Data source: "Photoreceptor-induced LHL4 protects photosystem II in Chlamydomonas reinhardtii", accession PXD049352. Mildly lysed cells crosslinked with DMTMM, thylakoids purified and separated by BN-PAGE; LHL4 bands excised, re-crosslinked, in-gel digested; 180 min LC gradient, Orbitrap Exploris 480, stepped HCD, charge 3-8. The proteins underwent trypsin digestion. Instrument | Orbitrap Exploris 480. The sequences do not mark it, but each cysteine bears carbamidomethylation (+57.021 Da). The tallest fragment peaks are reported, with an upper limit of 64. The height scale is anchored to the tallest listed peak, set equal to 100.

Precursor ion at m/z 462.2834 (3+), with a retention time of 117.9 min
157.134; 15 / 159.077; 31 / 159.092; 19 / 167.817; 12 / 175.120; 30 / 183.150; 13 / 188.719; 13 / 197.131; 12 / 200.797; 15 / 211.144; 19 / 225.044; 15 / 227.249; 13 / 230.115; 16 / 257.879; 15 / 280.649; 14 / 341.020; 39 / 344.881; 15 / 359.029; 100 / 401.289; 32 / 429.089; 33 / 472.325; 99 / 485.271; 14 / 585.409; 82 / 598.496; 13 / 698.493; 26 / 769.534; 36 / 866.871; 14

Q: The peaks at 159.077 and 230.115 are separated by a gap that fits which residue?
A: The difference is 71.038, which corresponds to alanine (A), residue mass 71.037.

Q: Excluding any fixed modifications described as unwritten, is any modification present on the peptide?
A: No, nothing to report.

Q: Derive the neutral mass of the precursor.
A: 1383.828 Da. Working: subtract the proton mass 1.00728 from the m/z, then multiply by 3.

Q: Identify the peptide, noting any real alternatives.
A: SAALAAMALLAILR, probability 99%

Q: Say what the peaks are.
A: 159.077 (b2) | 175.120 (y1) | 230.115 (b3) | 401.289 (y3) | 472.325 (y4) | 485.271 (b6) | 585.409 (y5) | 698.493 (y6) | 769.534 (y7)

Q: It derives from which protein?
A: hexokinase (CHLRE_02g117500v5, A8JGU7), residues 432 to 445.

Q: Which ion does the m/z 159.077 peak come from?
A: Peak at m/z 159.077, assigned b2: the first 2 residues (SA), charge 1+.

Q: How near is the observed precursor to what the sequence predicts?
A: theoretical_mz=462.2830; error=+0.9 ppm.

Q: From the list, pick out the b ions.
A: b2, b3 and b6.